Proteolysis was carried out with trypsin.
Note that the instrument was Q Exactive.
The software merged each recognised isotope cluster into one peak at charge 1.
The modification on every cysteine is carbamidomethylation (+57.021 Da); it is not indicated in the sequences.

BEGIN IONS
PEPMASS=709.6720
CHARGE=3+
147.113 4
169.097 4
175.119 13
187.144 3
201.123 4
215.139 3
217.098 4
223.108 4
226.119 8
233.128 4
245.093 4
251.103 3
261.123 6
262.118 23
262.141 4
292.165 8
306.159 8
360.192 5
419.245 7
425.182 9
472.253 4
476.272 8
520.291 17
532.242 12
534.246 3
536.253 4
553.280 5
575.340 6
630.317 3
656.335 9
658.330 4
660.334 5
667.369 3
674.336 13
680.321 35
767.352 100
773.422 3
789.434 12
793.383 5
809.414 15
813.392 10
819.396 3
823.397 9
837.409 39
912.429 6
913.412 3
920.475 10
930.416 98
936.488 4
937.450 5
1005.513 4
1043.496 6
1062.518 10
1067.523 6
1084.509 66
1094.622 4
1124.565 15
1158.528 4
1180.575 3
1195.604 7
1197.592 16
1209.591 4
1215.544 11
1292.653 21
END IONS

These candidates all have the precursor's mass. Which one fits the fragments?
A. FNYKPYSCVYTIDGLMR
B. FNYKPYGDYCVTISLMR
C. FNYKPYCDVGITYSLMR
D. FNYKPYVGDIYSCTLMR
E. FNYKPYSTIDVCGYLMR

The answer is FNYKPYVGDIYSCTLMR, option D. Matched b and y ion counts: 8 for A, 7 for B, 8 for C, 16 for D and 7 for E.

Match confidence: very strong, 99%
Peak identities: [(767.352, "y6+"), (930.416, "y7+"), (1084.509, "b9+"), (680.321, "y5+"), (262.118, "b2+"), (520.291, "y4+"), (1197.592, "b10+"), (175.119, "y1+"), (532.242, "internal PYVGD"), (1215.544, "y10+"), (813.392, "b6+"), (425.182, "b3+"), (292.165, "internal YK"), (306.159, "y2+"), (419.245, "y3+"), (261.123, "internal PY"), (1043.496, "y8+"), (553.280, "b4+"), (360.192, "internal PYV"), (223.108, "internal YS-CO"), (245.093, "b2-NH3+"), (233.128, "internal PY-CO"), (1158.528, "y9+"), (536.253, "b4-NH3+"), (215.139, "internal TL"), (187.144, "internal TL-CO"), (1180.575, "b10-NH3+"), (251.103, "internal YS"), (534.246, "b9-NH3++")]